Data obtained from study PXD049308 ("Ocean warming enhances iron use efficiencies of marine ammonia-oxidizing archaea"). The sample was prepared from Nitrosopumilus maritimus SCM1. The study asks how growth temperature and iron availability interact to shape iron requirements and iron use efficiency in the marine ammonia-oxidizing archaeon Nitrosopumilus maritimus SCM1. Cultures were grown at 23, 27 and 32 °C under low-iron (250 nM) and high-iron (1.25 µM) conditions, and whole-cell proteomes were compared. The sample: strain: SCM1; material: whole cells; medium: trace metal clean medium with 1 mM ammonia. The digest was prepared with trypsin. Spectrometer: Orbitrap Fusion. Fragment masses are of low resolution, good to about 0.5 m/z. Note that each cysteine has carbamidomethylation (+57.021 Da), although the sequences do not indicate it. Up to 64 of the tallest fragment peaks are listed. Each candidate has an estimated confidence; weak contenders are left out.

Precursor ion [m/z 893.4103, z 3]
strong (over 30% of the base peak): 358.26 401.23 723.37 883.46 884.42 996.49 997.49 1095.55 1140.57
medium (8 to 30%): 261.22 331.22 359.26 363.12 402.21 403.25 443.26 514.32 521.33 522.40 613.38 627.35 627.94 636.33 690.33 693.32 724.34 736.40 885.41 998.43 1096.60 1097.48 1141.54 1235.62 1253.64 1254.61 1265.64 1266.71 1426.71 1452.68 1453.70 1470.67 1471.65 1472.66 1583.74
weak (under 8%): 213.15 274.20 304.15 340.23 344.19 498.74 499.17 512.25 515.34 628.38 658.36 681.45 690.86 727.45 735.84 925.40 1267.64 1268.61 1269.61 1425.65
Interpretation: GVGTSQYGSSTDICGLVLCSDYPGGK - near certain
Modified residues: only the fixed ones | Formula: C112H176N30O42S2 | Precursor mass error: +3.4 ppm | Intensity explained: 66% | Species: Nitrosopumilus maritimus
Assigned peaks:
* 261.22 = y3
* 340.23 = y4-H2O
* 358.26 = y4
* 359.26 = y4 M+1
* 498.74 = y9 2+
* 512.25 = b6-H2O
* 521.33 = y5
* 522.40 = y5 M+1
* 627.35 = b13 2+
* 636.33 = y6
* 693.32 = b7
* 723.37 = y7
* 724.34 = y7 M+1
* 735.84 = b15 2+
* 883.46 = y8
* 884.42 = y8 M+1
* 996.49 = y9
* 997.49 = y9 M+1
* 1095.55 = y10
* 1096.60 = y10 M+1
* 1140.57 = b12
* 1141.54 = b12 M+1
* 1235.62 = b13-H2O
* 1253.64 = b13
* 1254.61 = b13 M+1
* 1265.64 = y12
* 1425.65 = y13
* 1452.68 = b15-H2O
* 1453.70 = b15-H2O M+1
* 1470.67 = b15
* 1471.65 = b15 M+1
* 1583.74 = b16